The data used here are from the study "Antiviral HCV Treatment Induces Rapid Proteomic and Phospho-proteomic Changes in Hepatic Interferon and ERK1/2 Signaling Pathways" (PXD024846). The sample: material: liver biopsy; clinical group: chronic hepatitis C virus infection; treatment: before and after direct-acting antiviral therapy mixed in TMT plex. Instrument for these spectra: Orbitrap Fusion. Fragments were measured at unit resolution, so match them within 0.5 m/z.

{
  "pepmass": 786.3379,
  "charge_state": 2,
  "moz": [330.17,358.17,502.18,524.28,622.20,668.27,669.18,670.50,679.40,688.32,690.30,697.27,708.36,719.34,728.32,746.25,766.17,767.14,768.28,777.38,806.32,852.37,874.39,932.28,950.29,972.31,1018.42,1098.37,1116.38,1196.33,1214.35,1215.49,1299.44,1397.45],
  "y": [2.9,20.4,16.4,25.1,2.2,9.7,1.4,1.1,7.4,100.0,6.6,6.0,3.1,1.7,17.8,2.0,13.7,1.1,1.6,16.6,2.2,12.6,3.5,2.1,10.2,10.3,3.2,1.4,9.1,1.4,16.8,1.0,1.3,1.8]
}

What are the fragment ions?
524.28: b(3)-H3PO4, 358.17: b(1), 1214.35: y(10), 777.38: prec-H2O++, 502.18: y(4), 766.17: y(6), 852.37: y(8)-H3PO4, 972.31: b(7)-H3PO4, 950.29: y(8), 668.27: y(6)-H3PO4, 1116.38: y(10)-H3PO4, 708.36: b(5)-H3PO4, 330.17: a(1), 806.32: b(5), 622.20: b(3), 932.28: y(8)-H2O, 1397.45: b(10), 719.34: b(4), 1196.33: y(10)-H2O, 1299.44: b(10)-H3PO4, 767.14: y(6) isotope, 1215.49: y(10) isotope

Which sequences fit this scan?
(tmt)-QPS(ph)PSPS(ph)PTER
Confidence in the match: confident

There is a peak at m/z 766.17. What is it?
The ion y(6) gives the peak at m/z 766.17; it corresponds to the last 6 residues (PSPTER), charge 1+.

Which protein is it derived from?
Protein PML (PML, P29590), residues 34 to 44.